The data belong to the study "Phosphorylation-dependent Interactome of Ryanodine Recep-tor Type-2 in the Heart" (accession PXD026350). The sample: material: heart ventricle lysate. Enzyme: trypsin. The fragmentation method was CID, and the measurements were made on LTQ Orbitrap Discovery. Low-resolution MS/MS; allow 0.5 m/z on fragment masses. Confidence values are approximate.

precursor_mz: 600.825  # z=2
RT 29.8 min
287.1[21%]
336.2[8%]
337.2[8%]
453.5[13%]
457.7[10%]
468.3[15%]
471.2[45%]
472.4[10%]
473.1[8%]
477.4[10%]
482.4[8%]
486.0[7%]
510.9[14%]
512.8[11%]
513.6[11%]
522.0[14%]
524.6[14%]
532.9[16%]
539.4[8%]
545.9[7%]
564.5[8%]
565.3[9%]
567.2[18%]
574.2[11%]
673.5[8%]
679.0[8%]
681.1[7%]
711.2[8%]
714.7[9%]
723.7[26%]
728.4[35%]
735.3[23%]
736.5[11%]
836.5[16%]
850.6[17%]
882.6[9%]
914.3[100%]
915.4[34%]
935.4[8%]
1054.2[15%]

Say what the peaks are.
471.2 = y4; 728.4 = y6; 914.3 = y7; 457.7 = y7 2+; 522.0 = y8 2+; 287.1 = b2; 473.1 = b3; 574.2 = a4; 472.4 = y4 M+1; 915.4 = y7 M+1

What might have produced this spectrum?
[Carbamidomethyl]-TQWEKPQVK - 85%

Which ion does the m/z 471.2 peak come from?
The annotation at m/z 471.2 is y4, which stands for the last 4 residues (PQVK), charge 1+.

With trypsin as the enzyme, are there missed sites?
Zero missed sites.

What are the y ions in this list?
y4, y6, y7 and y8.

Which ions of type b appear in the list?
b2 and b3.